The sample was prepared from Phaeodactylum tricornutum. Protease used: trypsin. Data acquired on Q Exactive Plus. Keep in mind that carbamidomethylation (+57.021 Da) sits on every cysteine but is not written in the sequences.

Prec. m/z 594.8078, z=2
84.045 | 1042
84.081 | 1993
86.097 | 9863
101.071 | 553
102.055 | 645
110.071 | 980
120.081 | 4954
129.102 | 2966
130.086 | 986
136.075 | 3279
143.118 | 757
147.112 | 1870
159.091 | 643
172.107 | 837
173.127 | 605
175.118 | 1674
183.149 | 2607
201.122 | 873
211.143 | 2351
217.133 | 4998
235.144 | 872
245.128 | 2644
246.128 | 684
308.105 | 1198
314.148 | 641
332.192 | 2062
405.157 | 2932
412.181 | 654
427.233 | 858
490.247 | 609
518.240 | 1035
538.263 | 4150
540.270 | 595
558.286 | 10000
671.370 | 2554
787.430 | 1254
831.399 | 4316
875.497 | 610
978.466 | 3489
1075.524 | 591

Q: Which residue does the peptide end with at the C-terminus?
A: Lysine (K)

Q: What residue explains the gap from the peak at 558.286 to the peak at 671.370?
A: The distance between the peaks is 113.084, which fits the residue mass of leucine or isoleucine (L/I), 113.084.

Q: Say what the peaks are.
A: y1 +K at 147.112 | y4 +GGA at 332.192 | y6 +PE at 558.286 | y7 +I at 671.370 | y8 +C at 831.399 | y9 +F at 978.466 | y10 +P at 1075.524 | y10^2+ at 538.263 | b2 +LP at 211.143 | b4 +FC at 518.240 | y1-H2O at 129.102 | y1-NH3 at 130.086 | y2-NH3 at 201.122 | y6-H2O at 540.270 | a2 at 183.149 | a4 at 490.247 | internal PF-CO at 217.133 | internal PF at 245.128 | internal FC at 308.105 | internal PFC at 405.157 | internal PEGGA at 412.181 | imm. E-H2O at 84.045 | imm. K-NH3 at 84.081 | imm. L/I at 86.097 | imm. E at 102.055 | imm. F at 120.081

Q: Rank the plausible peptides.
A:
  LPFCIPEGGAK: firm

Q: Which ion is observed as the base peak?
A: m/z 558.286 = y6; the last 6 residues (PEGGAK), charge 1+.